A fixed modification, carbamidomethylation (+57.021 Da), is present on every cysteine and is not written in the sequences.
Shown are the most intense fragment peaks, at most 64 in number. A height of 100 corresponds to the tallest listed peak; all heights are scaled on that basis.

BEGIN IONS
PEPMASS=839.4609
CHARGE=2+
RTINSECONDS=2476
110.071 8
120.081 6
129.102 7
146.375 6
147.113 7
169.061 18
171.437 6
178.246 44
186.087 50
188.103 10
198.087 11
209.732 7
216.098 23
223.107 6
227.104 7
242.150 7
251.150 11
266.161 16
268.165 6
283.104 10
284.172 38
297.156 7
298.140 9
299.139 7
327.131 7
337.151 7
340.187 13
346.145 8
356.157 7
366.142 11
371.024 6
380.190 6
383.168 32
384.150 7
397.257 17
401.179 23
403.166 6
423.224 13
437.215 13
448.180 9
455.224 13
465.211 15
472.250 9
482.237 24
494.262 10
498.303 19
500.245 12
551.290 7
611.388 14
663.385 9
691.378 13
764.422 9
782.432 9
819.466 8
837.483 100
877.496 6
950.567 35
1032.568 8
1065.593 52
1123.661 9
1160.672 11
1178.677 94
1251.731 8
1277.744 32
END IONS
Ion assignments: {"y7": 837.483, "y10": 1178.677, "y9": 1065.593, "b2": 186.087, "y2": 284.172, "y8": 950.567, "y11": 1277.744, "b4-H2O": 383.168, "b5-H2O": 482.237, "b4": 401.179, "internal NT": 216.098, "y4": 498.303, "b2-NH3": 169.061, "y3": 397.257, "y2-H2O": 266.161, "y5": 611.388, "internal PELTLH": 691.378, "internal IPE": 340.187, "b5": 500.245, "y10-H2O": 1160.672, "internal NT-H2O": 198.087, "internal LH": 251.150, "internal NT-CO": 188.103, "b3-NH3": 283.104, "a5": 472.250, "immonium H": 110.071, "y7-H2O": 819.466, "internal PE": 227.104, "y1": 147.113, "b4-NH3": 384.150, "y1-H2O": 129.102}
Top hit: GQNTVIDIPELTLHK
How sure: secure
Modified residues: none; Formula: C74H124N20O24; Theoretical neutral mass: 1676.9097 Da; Share of listed intensity explained: 71%; Observed mass: 1676.907 Da; Peptide ends: one end was not made by the enzyme

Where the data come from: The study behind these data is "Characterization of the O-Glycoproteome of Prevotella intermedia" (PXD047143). Sampled organism(s): Prevotella intermedia ATCC 25611 = DSM 20706. The sample: strain: ATCC 25611. Peptides were produced with trypsin as the protease. The peptides were measured on Orbitrap Fusion Lumos.